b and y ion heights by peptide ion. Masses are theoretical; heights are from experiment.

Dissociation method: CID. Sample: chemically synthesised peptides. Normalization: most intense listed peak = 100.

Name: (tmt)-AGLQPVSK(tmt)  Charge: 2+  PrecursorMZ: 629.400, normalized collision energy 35
Ion at 301.207, int. 10 = b1
Ion at 330.218, int. 1 = y4 2+
Ion at 358.229, int. 11 = b2
Ion at 376.276, int. 11 = y1
Ion at 463.308, int. 20 = y2
Ion at 471.313, int. 32 = b3
Ion at 562.376, int. 5 = y3
Ion at 599.371, int. 82 = b4
Ion at 659.429, int. 100 = y4
Ion at 696.424, int. 3 = b5
Ion at 787.488, int. 14 = y5
Ion at 795.493, int. 11 = b6
Ion at 882.525, int. 5 = b7
Ion at 900.572, int. 9 = y6
Ion at 957.593, int. 18 = y7

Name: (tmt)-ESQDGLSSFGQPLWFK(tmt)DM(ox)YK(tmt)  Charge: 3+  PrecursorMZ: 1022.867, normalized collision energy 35
Ion at 343.691, int. 20 = y3 2+
Ion at 359.213, int. 10 = b1
Ion at 376.276, int. 20 = y1
Ion at 574.303, int. 10 = b3
Ion at 686.374, int. 30 = y3
Ion at 689.330, int. 90 = b4
Ion at 746.352, int. 30 = b5
Ion at 851.476, int. 40 = y9 2+
Ion at 859.436, int. 20 = b6
Ion at 944.016, int. 20 = y11 2+
Ion at 946.468, int. 30 = b7
Ion at 1133.599, int. 10 = b16 2+
Ion at 1158.659, int. 10 = y5
Ion at 1180.568, int. 20 = b9
Ion at 1189.635, int. 100 = y16 2+
Ion at 1191.113, int. 80 = b17 2+
Ion at 1247.148, int. 10 = y17 2+
Ion at 1264.630, int. 10 = b18 2+
Ion at 1305.728, int. 20 = y6
Ion at 1346.162, int. 10 = b19 2+
Ion at 1365.648, int. 40 = b11
Ion at 1575.785, int. 10 = b13
Ion at 1701.944, int. 10 = y9
Ion at 1887.024, int. 20 = y11

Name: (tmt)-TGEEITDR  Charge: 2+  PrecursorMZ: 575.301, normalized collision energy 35
Ion at 175.119, int. 25 = y1
Ion at 290.146, int. 2 = y2
Ion at 331.218, int. 6 = b1
Ion at 388.239, int. 3 = b2
Ion at 391.194, int. 3 = y3
Ion at 504.278, int. 34 = y4
Ion at 517.282, int. 27 = b3
Ion at 633.320, int. 20 = y5
Ion at 646.325, int. 48 = b4
Ion at 759.409, int. 28 = b5
Ion at 762.363, int. 3 = y6
Ion at 819.384, int. 14 = y7
Ion at 860.456, int. 14 = b6
Ion at 975.483, int. 100 = b7

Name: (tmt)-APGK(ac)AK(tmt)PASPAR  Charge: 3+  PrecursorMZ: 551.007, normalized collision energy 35
Ion at 175.119, int. 6 = y1
Ion at 246.156, int. 1 = y2
Ion at 301.207, int. 16 = b1
Ion at 313.197, int. 1 = b4 2+
Ion at 343.209, int. 2 = y3
Ion at 430.241, int. 4 = y4
Ion at 455.282, int. 2 = b3
Ion at 478.298, int. 4 = y7 2+
Ion at 501.278, int. 2 = y5
Ion at 513.817, int. 7 = y8 2+
Ion at 527.345, int. 41 = b6 2+
Ion at 598.331, int. 22 = y6
Ion at 611.390, int. 9 = b8 2+
Ion at 625.387, int. 4 = b4
Ion at 627.380, int. 3 = y10 2+
Ion at 654.906, int. 21 = b9 2+
Ion at 675.906, int. 100 = y11 2+
Ion at 696.424, int. 2 = b5
Ion at 703.432, int. 4 = b10 2+
Ion at 738.951, int. 30 = b11 2+
Ion at 955.589, int. 1 = y7
Ion at 1196.731, int. 1 = y9

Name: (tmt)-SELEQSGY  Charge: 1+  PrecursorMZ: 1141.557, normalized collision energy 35
Ion at 446.245, int. 36 = b2
Ion at 559.329, int. 33 = b3
Ion at 688.371, int. 90 = b4
Ion at 816.430, int. 100 = b5
Ion at 903.462, int. 65 = b6
Ion at 960.484, int. 50 = b7

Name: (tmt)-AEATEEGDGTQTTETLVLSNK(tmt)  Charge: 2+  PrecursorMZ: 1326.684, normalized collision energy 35
Ion at 376.276, int. 2 = y1
Ion at 430.250, int. 7 = b2
Ion at 490.319, int. 6 = y2
Ion at 501.287, int. 6 = b3
Ion at 577.351, int. 17 = y3
Ion at 602.335, int. 5 = b4
Ion at 690.435, int. 29 = y4
Ion at 731.377, int. 19 = b5
Ion at 789.503, int. 14 = y5
Ion at 860.420, int. 26 = b6
Ion at 902.587, int. 10 = y6
Ion at 917.441, int. 7 = b7
Ion at 1003.635, int. 15 = y7
Ion at 1032.468, int. 100 = b8
Ion at 1089.490, int. 5 = b9
Ion at 1132.677, int. 7 = y8
Ion at 1190.537, int. 11 = b10
Ion at 1233.725, int. 12 = y9
Ion at 1334.773, int. 3 = y10
Ion at 1419.644, int. 5 = b12
Ion at 1462.831, int. 7 = y11
Ion at 1520.691, int. 1 = b13
Ion at 1563.879, int. 4 = y12
Ion at 1620.901, int. 56 = y13
Ion at 1649.734, int. 6 = b14
Ion at 1735.927, int. 4 = y14
Ion at 1750.782, int. 4 = b15
Ion at 1792.949, int. 15 = y15
Ion at 1863.866, int. 8 = b16
Ion at 1921.992, int. 5 = y16
Ion at 1962.934, int. 13 = b17